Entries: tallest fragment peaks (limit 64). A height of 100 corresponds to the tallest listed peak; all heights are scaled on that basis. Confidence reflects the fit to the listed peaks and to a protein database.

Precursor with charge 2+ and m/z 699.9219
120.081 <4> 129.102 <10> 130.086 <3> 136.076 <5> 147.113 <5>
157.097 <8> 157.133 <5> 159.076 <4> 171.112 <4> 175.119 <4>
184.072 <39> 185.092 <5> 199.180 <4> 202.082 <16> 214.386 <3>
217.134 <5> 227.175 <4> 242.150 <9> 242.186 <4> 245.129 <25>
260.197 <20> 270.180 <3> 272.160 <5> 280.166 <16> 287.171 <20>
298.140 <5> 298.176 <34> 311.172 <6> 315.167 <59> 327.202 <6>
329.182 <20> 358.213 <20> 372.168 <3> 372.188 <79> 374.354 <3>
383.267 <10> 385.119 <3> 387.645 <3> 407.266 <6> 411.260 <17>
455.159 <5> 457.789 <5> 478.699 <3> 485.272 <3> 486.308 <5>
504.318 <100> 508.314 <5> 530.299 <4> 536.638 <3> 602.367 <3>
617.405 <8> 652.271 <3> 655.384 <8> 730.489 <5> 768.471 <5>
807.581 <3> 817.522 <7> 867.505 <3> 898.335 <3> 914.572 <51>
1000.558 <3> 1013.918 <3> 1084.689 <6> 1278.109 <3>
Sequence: (+43.01)-SALGIPSLLPFLK, probability 0.99
Elemental formula: C67H111N15O17
Error: +0.7 ppm
Cleavages seen: 11 of 12
Source protein: Splicing factor 3B subunit 1 (SF3B1, O75533)
Protein positions: 637-649
Observed mass: 1397.829 Da
Order not fixed by the main ion series: S1-A2
Ions assigned:
120.081  imm(F)
129.102  y1-H2O
130.086  y1-NH3
147.113  y1
157.097  int PS-CO
171.112  int LG
184.072  b2-H2O
185.092  int PS
199.180  int LL-CO
202.082  b2
217.134  int PF-CO
227.175  int LL
242.150  int ALG
242.186  y2-H2O
245.129  int PF
260.197  y2
280.166  int IPS-H2O
287.171  a3
298.176  int IPS
315.167  b3
358.213  int LPF
372.188  b4
407.266  y3
411.260  int IPSL
457.789  y8²⁺
485.272  b5
486.308  y4-H2O
504.318  y4
508.314  int PSLLP
617.405  y5
655.384  int PSLLPF
730.489  y6
817.522  y7
914.572  y8

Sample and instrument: Species: Homo sapiens. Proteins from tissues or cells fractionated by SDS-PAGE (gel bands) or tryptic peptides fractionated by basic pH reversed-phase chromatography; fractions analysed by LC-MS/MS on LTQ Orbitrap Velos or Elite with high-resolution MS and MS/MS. Conditions of this sample: clinical group: histologically normal; time: adult; material: monocytes; extract: basic reversed-phase peptide fractionation; method: basic reversed-phase fractionation, LTQ Orbitrap Elite; fraction: 07. Fragmentation was carried out by HCD.